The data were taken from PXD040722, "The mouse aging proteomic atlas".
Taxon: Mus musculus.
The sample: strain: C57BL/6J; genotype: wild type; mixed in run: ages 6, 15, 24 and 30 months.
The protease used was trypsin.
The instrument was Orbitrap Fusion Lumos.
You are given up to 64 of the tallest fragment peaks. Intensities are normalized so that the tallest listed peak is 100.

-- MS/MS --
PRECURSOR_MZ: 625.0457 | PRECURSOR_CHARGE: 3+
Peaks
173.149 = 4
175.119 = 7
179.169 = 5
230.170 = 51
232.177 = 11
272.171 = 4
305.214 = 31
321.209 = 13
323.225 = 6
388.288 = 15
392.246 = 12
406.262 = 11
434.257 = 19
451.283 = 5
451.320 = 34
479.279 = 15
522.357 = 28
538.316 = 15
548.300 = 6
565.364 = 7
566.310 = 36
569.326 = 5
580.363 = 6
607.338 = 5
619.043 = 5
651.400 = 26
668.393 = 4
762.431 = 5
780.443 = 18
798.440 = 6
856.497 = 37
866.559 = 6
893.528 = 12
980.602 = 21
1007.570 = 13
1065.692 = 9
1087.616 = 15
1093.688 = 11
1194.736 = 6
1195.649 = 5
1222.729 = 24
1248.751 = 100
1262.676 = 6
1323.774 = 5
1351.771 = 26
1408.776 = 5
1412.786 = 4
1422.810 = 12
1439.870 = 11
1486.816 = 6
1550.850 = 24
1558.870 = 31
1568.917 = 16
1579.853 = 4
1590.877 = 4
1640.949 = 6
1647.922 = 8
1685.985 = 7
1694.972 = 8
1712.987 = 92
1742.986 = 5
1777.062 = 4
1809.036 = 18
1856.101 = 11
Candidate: (+304.21)-EK(+304.21)NLEEAK(+304.21)
Conf.: 99%
Chemical formula: C64[13C]21H144N14[15N]6O25 | Share of listed intensity explained: 34% | Cleavages seen: 7 of 7 | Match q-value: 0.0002 | Protein: Asparagine--tRNA ligase, cytoplasmic (Nars1, Q8BP47) | Location: 103-110 | Taxon: Mus musculus | Measured neutral mass: 1872.115 Da | Order not fixed by the main ion series: none
Marked peaks: intact tag (305.214) | a1 (406.262) | b1 (434.257) | y1 (451.320) | y2 (522.357) | parent-18^3 (619.043) | y3 (651.400) | y4-18 (762.431) | y4 (780.443) | b2 (866.559) | y5 (893.528) | b3 (980.602) | y6 (1007.570) | a4 (1065.692) | b4 (1093.688) | a5 (1194.736) | b5 (1222.729) | a6 (1323.774) | b6 (1351.771) | b7 (1422.810) | y7 (1439.870)